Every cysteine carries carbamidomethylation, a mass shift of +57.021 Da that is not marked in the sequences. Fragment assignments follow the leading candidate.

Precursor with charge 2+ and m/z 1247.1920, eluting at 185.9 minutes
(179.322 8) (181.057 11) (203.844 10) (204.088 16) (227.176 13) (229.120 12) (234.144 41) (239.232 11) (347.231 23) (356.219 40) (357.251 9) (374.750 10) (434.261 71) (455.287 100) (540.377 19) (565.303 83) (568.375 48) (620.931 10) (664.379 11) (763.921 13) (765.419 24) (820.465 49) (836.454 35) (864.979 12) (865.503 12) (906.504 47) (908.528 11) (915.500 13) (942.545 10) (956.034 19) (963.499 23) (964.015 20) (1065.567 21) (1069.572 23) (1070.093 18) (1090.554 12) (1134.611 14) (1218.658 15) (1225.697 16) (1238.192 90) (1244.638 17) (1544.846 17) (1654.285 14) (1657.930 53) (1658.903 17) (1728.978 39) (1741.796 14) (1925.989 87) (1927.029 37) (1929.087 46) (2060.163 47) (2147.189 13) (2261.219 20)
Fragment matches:
- y2 +SK, 234.144
- y3 +L, 347.231
- y4 +S, 434.261
- y5 +M, 565.303
- y6 +V, 664.379
- y7 +T, 765.419
- y8 +A, 836.454
- y18, 1925.989
- y18(2+), 963.499
- y20(2+) +VI, 1069.572
- b2 +LL, 227.176
- b3 +E, 356.219
- b4 +V, 455.287
- b5 +I, 568.375
- b14, 1544.846
- b15 +I, 1657.930
- b16 +A, 1728.978
- b16(2+), 864.979
- b17(2+) +T, 915.500
- b18 +V, 1929.087
- y11-NH3, 1134.611
- b14-H2O(2+), 763.921
- b15-H2O(2+), 820.465
- b17-H2O(2+), 906.504
- b18-H2O(2+), 956.034
- b20-NH3(2+), 1065.567
- a5, 540.377
- precursor-H2O(2+), 1238.192
- internal EV, 229.120
Shortlist:
1. LLEVIPSRYSSPTTIATVMSLSK: 99%
Calculated mass: 2492.3560 Da
Explained intensity: 74%
Taxon: Mus musculus
Observed mass: 2492.369 Da
Order taken from the database: P6-T14, S22-K23

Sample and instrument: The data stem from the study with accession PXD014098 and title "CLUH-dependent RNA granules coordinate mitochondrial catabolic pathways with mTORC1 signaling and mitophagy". Organism: Mus musculus. Conditions of this sample: material: primary hepatocytes; genotype: liver-specific Cluh knockout. The digestion used trypsin. The spectra come from Q Exactive, and fragmentation was by HCD.